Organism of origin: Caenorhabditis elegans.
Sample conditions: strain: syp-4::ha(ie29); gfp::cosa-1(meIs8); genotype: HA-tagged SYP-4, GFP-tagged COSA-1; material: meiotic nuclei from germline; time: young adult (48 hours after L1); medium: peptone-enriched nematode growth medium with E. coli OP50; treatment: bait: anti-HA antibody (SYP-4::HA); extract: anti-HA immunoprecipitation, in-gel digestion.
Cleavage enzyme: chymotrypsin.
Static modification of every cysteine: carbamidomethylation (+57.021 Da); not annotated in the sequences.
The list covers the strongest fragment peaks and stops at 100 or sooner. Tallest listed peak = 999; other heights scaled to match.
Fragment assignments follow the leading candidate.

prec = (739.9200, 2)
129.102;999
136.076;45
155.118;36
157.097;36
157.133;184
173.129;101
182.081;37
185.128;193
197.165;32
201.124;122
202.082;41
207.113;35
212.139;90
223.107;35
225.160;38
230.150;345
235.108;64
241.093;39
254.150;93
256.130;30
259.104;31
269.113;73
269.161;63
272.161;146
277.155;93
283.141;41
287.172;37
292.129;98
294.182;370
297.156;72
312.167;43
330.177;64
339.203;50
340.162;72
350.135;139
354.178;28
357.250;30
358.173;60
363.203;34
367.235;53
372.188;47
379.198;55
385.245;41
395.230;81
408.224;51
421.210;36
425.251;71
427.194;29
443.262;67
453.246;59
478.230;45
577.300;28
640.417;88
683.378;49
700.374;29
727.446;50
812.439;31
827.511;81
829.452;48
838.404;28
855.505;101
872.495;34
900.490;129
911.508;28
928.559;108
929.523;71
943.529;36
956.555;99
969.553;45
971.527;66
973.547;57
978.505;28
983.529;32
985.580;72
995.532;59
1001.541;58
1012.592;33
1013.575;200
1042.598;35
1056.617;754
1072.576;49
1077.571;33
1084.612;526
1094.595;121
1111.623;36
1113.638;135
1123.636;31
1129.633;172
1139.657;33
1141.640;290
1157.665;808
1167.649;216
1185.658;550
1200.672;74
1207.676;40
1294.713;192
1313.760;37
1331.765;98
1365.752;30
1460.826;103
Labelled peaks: 1157.67 (a12) | 1056.62 (a11) | 1185.66 (b12) | 1084.61 (b11) | 294.18 (y2) | 1167.65 (b12-H2O) | 1013.58 (b10) | 185.13 (b2) | 1294.71 (y12) | 157.13 (a2) | 272.16 (b3) | 1094.60 (y10) | 928.56 (a9) | 855.51 (b8) | 956.56 (b9) | 277.16 (y2-NH3) | 254.15 (b3-H2O) | 640.42 (b6) | 827.51 (a8) | 395.23 (y3) | 985.58 (a10) | 358.17 (internal-QTGA) | 995.53 (y9) | 367.24 (b4-H2O) | 727.45 (b7) | 683.38 (y13++) | 385.25 (b4) | 1207.68 (y11) | 1313.76 (b13) | 1077.57 (y10-NH3) | 357.25 (a4) | 1365.75 (y13) | 978.51 (y9-NH3)
Proposed peptides:
1) LASIVRSQTGATKF [99%]
PTMs: none | Error: +0.1 ppm | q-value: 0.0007 | Taxon: Caenorhabditis elegans | Residues whose order the peaks leave open: none